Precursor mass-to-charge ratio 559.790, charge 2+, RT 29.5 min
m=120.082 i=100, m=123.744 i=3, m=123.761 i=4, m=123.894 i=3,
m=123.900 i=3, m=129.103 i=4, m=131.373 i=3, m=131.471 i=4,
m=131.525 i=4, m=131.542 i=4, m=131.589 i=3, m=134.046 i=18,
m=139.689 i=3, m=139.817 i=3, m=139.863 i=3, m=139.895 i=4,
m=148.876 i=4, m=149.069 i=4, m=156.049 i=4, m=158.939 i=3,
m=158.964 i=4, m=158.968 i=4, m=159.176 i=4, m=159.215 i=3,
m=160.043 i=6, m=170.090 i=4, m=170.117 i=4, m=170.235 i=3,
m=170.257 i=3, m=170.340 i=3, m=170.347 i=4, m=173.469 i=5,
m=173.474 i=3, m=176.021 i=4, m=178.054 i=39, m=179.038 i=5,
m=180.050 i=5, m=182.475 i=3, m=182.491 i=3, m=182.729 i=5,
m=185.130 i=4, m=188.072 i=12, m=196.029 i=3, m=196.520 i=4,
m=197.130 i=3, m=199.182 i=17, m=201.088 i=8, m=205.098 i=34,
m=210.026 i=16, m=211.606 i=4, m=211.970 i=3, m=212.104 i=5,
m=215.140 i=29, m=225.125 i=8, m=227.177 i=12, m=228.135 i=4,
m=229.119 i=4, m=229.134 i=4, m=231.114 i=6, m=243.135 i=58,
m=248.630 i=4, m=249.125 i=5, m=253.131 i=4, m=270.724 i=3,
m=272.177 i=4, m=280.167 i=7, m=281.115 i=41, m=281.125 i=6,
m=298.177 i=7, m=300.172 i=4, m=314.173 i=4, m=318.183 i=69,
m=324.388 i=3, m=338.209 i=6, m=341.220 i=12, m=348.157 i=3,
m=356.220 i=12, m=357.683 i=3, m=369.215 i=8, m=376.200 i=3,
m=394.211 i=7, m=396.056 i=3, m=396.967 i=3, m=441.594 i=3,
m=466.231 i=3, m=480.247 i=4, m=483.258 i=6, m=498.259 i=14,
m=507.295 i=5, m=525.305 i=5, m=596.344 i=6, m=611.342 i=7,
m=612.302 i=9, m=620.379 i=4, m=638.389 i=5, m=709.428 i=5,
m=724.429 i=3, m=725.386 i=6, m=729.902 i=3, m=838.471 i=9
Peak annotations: Imm-F (120.082); y(1) (134.046); a(2) (199.182); b(2) (227.177); internal PSL-H2O (280.167); y(2) (281.115); internal PSL (298.177); internal LAE (314.173); b(3) (341.220); internal AEF (348.157); internal PSLA (369.215); internal PSLAE (498.259); b(5)-H2O (507.295); b(5) (525.305); b(6)-H2O (620.379); b(6) (638.389); b(7) (709.428); b(8) (838.471)
Leading candidate: IINPSLAEFD (99%)
Modified residues: none | Formula: C51H79N11O17 | Calculated monoisotopic mass: 1117.5655 Da | Bond coverage: 7 of 9 | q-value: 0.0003 | Taxon: Kuenenia stuttgartiensis | Peptide ends: one end was not made by the enzyme | Residues whose order the peaks leave open: P4-S5

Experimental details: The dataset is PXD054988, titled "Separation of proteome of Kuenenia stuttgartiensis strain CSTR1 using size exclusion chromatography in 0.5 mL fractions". organism=Candidatus Kuenenia stuttgartensis. The sample: run type: fraction series; strain: CSTR1; material: cell extract; extract: size exclusion fraction F17 (0.5 mL); fraction: F17. The digest was prepared with trypsin. The mass spectrometer used was Orbitrap Fusion, with HCD as the fragmentation method.